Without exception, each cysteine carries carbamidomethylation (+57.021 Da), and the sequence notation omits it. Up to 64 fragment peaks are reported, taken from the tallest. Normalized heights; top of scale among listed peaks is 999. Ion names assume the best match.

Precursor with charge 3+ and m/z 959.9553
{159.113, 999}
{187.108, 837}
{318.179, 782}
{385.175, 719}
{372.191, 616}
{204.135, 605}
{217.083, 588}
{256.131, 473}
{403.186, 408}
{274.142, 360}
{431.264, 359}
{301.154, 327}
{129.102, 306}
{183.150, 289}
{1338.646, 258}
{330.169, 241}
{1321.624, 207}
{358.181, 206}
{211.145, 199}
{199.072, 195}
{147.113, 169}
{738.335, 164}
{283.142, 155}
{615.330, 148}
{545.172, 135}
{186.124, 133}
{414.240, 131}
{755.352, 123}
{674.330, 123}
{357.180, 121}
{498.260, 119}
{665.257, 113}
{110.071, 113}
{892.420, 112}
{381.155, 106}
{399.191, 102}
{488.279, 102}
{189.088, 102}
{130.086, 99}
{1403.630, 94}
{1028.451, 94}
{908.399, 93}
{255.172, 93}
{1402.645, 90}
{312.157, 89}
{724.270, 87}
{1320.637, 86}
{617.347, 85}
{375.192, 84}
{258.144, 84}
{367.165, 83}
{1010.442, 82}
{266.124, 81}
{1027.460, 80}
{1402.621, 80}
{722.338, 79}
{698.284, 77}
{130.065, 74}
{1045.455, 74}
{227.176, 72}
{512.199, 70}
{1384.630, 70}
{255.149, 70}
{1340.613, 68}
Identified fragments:
227.176	b2+
Candidate: ILVTISCILVGVLLLFVLLLVVRRR
Posterior probability: 60%
Competing matches: none
Observed mass: 2876.844 Da

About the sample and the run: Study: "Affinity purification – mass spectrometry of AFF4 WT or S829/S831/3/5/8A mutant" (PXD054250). The protein sample was treated with trypsin for digestion. The instrument used was Orbitrap Fusion Lumos. Charge deconvolution was applied to those fragments whose charge was readable.